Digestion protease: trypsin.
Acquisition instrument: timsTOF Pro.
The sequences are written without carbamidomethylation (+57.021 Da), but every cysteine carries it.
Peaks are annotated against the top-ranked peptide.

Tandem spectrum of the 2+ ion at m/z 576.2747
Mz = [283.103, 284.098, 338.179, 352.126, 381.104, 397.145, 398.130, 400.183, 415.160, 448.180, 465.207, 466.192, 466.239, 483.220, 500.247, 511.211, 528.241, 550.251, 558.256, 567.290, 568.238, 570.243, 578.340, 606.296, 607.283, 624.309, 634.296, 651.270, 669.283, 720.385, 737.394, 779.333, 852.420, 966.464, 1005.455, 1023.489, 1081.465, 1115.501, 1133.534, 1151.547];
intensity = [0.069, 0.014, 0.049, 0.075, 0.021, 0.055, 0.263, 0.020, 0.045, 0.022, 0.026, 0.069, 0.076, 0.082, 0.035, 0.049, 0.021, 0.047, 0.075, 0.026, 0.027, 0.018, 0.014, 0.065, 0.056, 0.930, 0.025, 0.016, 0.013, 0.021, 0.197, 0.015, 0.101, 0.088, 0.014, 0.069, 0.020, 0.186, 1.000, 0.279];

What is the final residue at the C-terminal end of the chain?
R, arginine.

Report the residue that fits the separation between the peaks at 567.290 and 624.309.
Peak-to-peak difference 57.019; matches glycine (G), residue mass 57.021.

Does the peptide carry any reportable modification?
No, none.

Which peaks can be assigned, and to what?
  338.18 y2 +YR
  466.24 y3 +Q
  567.29 y4 +T
  624.31 y5 +G
  737.39 y6 +I
  852.42 y7 +D
  966.46 y8 +N
  1023.49 y9 +G
  415.16 b4
  528.24 b5 +I
  606.30 y5-18
  607.28 y5-17
  283.10 b3-17
  397.15 b4-18
  398.13 b4-17
  511.21 b5-17
  568.24 b6-17
  669.28 b7-17
  500.25 a5
  1151.55 precursor
  400.18 internal-GNDI

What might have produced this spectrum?
QGNDIGTQYR
Chance of being right: 99%

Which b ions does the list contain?
b4 and b5.